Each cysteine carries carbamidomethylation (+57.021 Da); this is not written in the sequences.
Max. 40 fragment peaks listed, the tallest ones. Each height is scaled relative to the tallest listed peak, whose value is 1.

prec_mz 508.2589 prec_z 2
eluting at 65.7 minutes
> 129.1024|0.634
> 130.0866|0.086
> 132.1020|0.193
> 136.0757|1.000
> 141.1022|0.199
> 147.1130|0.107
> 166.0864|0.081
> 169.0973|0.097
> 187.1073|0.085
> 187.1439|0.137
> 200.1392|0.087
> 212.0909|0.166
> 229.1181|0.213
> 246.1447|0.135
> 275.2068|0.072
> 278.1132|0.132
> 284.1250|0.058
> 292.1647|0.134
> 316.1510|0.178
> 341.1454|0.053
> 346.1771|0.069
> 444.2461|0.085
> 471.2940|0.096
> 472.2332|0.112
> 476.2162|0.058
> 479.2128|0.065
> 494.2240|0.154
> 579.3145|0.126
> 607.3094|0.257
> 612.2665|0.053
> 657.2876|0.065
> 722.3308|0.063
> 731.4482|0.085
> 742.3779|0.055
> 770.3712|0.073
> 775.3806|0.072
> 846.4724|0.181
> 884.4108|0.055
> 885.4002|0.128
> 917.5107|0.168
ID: YKSDIYNI, probability 99%
Modifications: none | Monoisotopic mass: 1014.5022 Da | Intensity explained: 47% | Backbone bonds with an ion: 5 of 7 | From protein: NAD dependent epimerase/dehydratase family protein (HCBAA847_0844, A0AAI8QGL4) | Organism: Helicobacter cinaedi | Precursor neutral mass: 1014.503 Da | Order not shown by the fragments: Y1-K2, S3-D4
Annotated peaks:
| m/z | ion |
|---|---|
| 132.1020 | y1 |
| 246.1447 | y2 |
| 292.1647 | b2 |
| 494.2240 | b4 |
| 607.3094 | b5 |
| 770.3712 | b6 |
| 884.4108 | b7 |
| 229.1181 | y2-NH3 |
| 476.2162 | b4-H2O |
| 579.3145 | a5 |
| 742.3779 | a6 |
| 316.1510 | int. SDI |
| 444.2461 | int. KSDI |
| 479.2128 | int. SDIY |
| 136.0757 | imm(Y) |

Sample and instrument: The material is from Helicobacter cinaedi CCUG 18818 = ATCC BAA-847. Conditions of this sample: strain: ATCC BAA-847. The proteins underwent trypsin digestion. What were the spectra measured on? Q Exactive HF.